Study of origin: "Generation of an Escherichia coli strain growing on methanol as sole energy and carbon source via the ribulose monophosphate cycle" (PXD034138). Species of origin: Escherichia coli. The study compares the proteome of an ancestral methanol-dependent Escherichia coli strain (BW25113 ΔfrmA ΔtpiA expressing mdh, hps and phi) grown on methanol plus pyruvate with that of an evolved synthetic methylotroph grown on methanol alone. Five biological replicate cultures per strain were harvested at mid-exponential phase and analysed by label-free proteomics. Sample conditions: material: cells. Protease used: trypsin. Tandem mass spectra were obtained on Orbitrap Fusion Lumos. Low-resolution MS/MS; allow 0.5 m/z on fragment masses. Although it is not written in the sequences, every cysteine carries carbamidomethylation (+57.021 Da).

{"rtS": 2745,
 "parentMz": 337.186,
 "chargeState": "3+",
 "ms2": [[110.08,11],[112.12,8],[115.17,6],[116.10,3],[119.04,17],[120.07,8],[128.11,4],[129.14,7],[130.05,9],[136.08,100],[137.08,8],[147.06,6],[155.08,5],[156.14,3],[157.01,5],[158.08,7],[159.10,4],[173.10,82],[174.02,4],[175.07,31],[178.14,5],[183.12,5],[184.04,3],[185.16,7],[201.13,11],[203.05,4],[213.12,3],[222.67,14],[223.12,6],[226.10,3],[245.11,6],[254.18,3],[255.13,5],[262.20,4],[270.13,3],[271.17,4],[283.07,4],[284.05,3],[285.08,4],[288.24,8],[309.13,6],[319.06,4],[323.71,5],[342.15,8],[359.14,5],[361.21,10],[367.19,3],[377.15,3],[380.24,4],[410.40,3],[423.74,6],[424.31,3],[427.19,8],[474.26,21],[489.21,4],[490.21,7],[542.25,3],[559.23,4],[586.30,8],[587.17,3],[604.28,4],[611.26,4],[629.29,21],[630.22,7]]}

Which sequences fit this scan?
YSLSDRIR [99%]

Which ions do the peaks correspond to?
{"imm(Y)": 136.08, "y1": 175.07, "y3 2+": 222.67, "y2": 288.24, "y3-NH3": 427.19, "y5-NH3": 629.29, "y5-NH3 13C": 630.22}

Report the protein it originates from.
D-tagatose-1,6-bisphosphate aldolase subunit GatZ (gatZ, Q8X7H4), residues 343 to 350.

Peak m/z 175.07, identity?
Ion y1 is the peak at m/z 175.07: the last residue (R), charge 1+.

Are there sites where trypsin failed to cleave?
1 missed, following R6.